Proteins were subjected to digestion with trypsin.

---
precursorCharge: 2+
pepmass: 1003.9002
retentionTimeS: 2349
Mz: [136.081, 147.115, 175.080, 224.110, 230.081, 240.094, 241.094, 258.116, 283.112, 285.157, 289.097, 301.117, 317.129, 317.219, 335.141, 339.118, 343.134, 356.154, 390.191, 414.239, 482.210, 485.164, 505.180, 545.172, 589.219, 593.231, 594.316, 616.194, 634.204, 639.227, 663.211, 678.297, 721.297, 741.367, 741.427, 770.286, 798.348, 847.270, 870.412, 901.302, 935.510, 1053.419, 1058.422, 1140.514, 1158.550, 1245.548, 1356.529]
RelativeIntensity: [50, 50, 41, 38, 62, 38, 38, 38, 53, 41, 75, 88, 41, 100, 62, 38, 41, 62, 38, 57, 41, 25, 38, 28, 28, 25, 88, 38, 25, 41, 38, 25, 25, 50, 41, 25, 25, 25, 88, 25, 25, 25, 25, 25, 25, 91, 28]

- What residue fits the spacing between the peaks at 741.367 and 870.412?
  The spacing of 129.045 matches glutamate (E), whose residue mass is 129.043.

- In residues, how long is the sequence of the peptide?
  Peptide length = 18 residues.

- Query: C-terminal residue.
  K = lysine.

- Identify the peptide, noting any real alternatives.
  AGGDMSDQSC(+57.02)QEFYNGLK
Match confidence: 0.99

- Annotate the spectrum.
  147.115 y1 +K, 317.219 y3 +GL, 594.316 y5 +YN, 741.367 y6 +F, 870.412 y7 +E, 1158.550 y9 +C(+57.02)Q, 1245.548 y10 +S, 301.117 b4, 634.204 b7 +MSD, 414.239 y4-NH3, 1140.514 y9-H2O, 1356.529 y11-NH3, 678.297 y11-H2O++, 283.112 b4-H2O, 616.194 b7-H2O, 285.157 internal NGL

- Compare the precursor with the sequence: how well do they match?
  Referenced to the computed m/z of 1003.9146, the error is -14.3 ppm.